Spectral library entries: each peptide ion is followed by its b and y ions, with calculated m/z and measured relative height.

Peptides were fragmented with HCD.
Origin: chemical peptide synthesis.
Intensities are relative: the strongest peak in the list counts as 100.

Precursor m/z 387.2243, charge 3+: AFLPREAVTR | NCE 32
peak_mz=175.1190 | abundance=25 | id=y1
peak_mz=219.1128 | abundance=13 | id=b2
peak_mz=276.1666 | abundance=5 | id=y2
peak_mz=357.7003 | abundance=6 | id=b6++
peak_mz=366.2116 | abundance=4 | id=y6++
peak_mz=414.7379 | abundance=100 | id=y7++
peak_mz=446.2722 | abundance=7 | id=y4
peak_mz=471.2800 | abundance=95 | id=y8++
peak_mz=544.8142 | abundance=44 | id=y9++
peak_mz=575.3148 | abundance=19 | id=y5
peak_mz=714.3933 | abundance=9 | id=b6

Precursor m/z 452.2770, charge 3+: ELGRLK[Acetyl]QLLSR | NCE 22
peak_mz=175.1190 | abundance=2 | id=y1
peak_mz=188.1212 | abundance=4 | id=y3++
peak_mz=243.1339 | abundance=6 | id=b2
peak_mz=244.6632 | abundance=8 | id=y4++
peak_mz=262.1510 | abundance=30 | id=y2
peak_mz=308.6925 | abundance=6 | id=y5++
peak_mz=375.2350 | abundance=98 | id=y3
peak_mz=393.7452 | abundance=8 | id=y6++
peak_mz=434.2560 | abundance=4 | id=b7++
peak_mz=450.2873 | abundance=10 | id=y7++
peak_mz=488.3191 | abundance=83 | id=y4
peak_mz=490.7980 | abundance=2 | id=b8++
peak_mz=556.8486 | abundance=100 | id=y9++
peak_mz=613.3906 | abundance=10 | id=y10++
peak_mz=616.3777 | abundance=86 | id=y5
peak_mz=739.4461 | abundance=2 | id=b6
peak_mz=786.4832 | abundance=5 | id=y6

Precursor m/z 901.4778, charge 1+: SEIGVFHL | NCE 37
peak_mz=217.0819 | abundance=46 | id=b2
peak_mz=269.1608 | abundance=100 | id=y2
peak_mz=330.1660 | abundance=11 | id=b3
peak_mz=387.1874 | abundance=37 | id=b4
peak_mz=416.2292 | abundance=19 | id=y3
peak_mz=486.2558 | abundance=8 | id=b5
peak_mz=572.3191 | abundance=5 | id=y5
peak_mz=685.4032 | abundance=3 | id=y6

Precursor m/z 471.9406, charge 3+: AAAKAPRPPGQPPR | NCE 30
peak_mz=143.0815 | abundance=15 | id=b2
peak_mz=175.1190 | abundance=2 | id=y1
peak_mz=214.1186 | abundance=3 | id=b3
peak_mz=333.7059 | abundance=2 | id=b7++
peak_mz=342.2136 | abundance=4 | id=b4
peak_mz=369.2245 | abundance=2 | id=y3
peak_mz=374.7086 | abundance=3 | id=y7++
peak_mz=413.2507 | abundance=6 | id=b5
peak_mz=452.7592 | abundance=1 | id=y8++
peak_mz=501.2856 | abundance=69 | id=y9++
peak_mz=523.2987 | abundance=1 | id=b11++
peak_mz=536.8041 | abundance=100 | id=y10++
peak_mz=600.8516 | abundance=42 | id=y11++
peak_mz=636.3702 | abundance=47 | id=y12++
peak_mz=651.3573 | abundance=2 | id=y6
peak_mz=671.8887 | abundance=6 | id=y13++
peak_mz=748.4100 | abundance=8 | id=y7

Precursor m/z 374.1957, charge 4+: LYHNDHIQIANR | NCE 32
peak_mz=175.1190 | abundance=38 | id=y1
peak_mz=277.1547 | abundance=3 | id=b2
peak_mz=289.1619 | abundance=67 | id=y2
peak_mz=360.1990 | abundance=100 | id=y3
peak_mz=390.6748 | abundance=35 | id=b6++
peak_mz=406.5427 | abundance=9 | id=y10+++
peak_mz=414.2136 | abundance=7 | id=b3
peak_mz=426.2459 | abundance=6 | id=y7++
peak_mz=447.2169 | abundance=10 | id=b7++
peak_mz=460.8971 | abundance=2 | id=y11+++
peak_mz=473.2831 | abundance=40 | id=y4
peak_mz=483.7594 | abundance=1 | id=y8++
peak_mz=511.2462 | abundance=17 | id=b8++
peak_mz=528.2565 | abundance=2 | id=b4
peak_mz=540.7809 | abundance=7 | id=y9++
peak_mz=601.3416 | abundance=37 | id=y5
peak_mz=609.3104 | abundance=6 | id=y10++
peak_mz=643.2834 | abundance=9 | id=b5
peak_mz=714.4257 | abundance=12 | id=y6
peak_mz=780.3423 | abundance=33 | id=b6
peak_mz=851.4846 | abundance=2 | id=y7
peak_mz=893.4265 | abundance=7 | id=b7
peak_mz=966.5115 | abundance=1 | id=y8
peak_mz=1080.5544 | abundance=1 | id=y9

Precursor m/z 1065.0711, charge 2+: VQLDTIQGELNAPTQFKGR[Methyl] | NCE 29
peak_mz=189.1346 | abundance=6 | id=y1
peak_mz=228.1343 | abundance=53 | id=b2
peak_mz=246.1561 | abundance=27 | id=y2
peak_mz=341.2183 | abundance=9 | id=b3
peak_mz=374.2510 | abundance=8 | id=y3
peak_mz=456.2453 | abundance=11 | id=b4
peak_mz=521.3195 | abundance=22 | id=y4
peak_mz=557.2930 | abundance=29 | id=b5
peak_mz=670.3770 | abundance=33 | id=b6
peak_mz=730.3862 | abundance=6 | id=y13++
peak_mz=798.4356 | abundance=10 | id=b7
peak_mz=837.4521 | abundance=25 | id=y15++
peak_mz=847.4785 | abundance=100 | id=y7
peak_mz=894.9656 | abundance=26 | id=y16++
peak_mz=918.5156 | abundance=47 | id=y8
peak_mz=951.5076 | abundance=44 | id=y17++
peak_mz=984.4996 | abundance=16 | id=b9
peak_mz=1015.5369 | abundance=19 | id=y18++
peak_mz=1032.5585 | abundance=58 | id=y9
peak_mz=1145.6426 | abundance=48 | id=y10
peak_mz=1274.6852 | abundance=27 | id=y11
peak_mz=1282.6637 | abundance=23 | id=b12
peak_mz=1331.7067 | abundance=94 | id=y12
peak_mz=1459.7653 | abundance=84 | id=y13
peak_mz=1572.8492 | abundance=18 | id=y14
peak_mz=1673.8970 | abundance=8 | id=y15
peak_mz=1788.9238 | abundance=8 | id=y16

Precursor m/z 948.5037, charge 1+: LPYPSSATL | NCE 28
peak_mz=211.1441 | abundance=10 | id=b2
peak_mz=233.1496 | abundance=2 | id=y2
peak_mz=374.2074 | abundance=8 | id=b3
peak_mz=391.2187 | abundance=1 | id=y4
peak_mz=471.2602 | abundance=4 | id=b4
peak_mz=478.2508 | abundance=2 | id=y5
peak_mz=558.2922 | abundance=6 | id=b5
peak_mz=575.3035 | abundance=100 | id=y6
peak_mz=645.3243 | abundance=5 | id=b6
peak_mz=716.3614 | abundance=15 | id=b7
peak_mz=738.3668 | abundance=19 | id=y7
peak_mz=817.4091 | abundance=12 | id=b8
peak_mz=835.4196 | abundance=22 | id=y8

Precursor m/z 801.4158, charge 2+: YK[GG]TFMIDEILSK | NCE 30
peak_mz=147.1128 | abundance=12 | id=y1
peak_mz=234.1448 | abundance=42 | id=y2
peak_mz=347.2289 | abundance=33 | id=y3
peak_mz=406.2085 | abundance=55 | id=b2
peak_mz=460.3130 | abundance=15 | id=y4
peak_mz=507.2562 | abundance=32 | id=b3
peak_mz=571.7630 | abundance=3 | id=b8++
peak_mz=589.3555 | abundance=16 | id=y5
peak_mz=628.3050 | abundance=1 | id=b9++
peak_mz=654.3246 | abundance=6 | id=b4
peak_mz=704.3825 | abundance=25 | id=y6
peak_mz=719.8842 | abundance=17 | id=y11++
peak_mz=785.3651 | abundance=7 | id=b5
peak_mz=817.4666 | abundance=20 | id=y7
peak_mz=898.4492 | abundance=7 | id=b6
peak_mz=948.5070 | abundance=26 | id=y8
peak_mz=1013.4761 | abundance=4 | id=b7
peak_mz=1095.5754 | abundance=39 | id=y9
peak_mz=1142.5187 | abundance=10 | id=b8
peak_mz=1196.6232 | abundance=100 | id=y10
peak_mz=1255.6028 | abundance=7 | id=b9
peak_mz=1368.6868 | abundance=3 | id=b10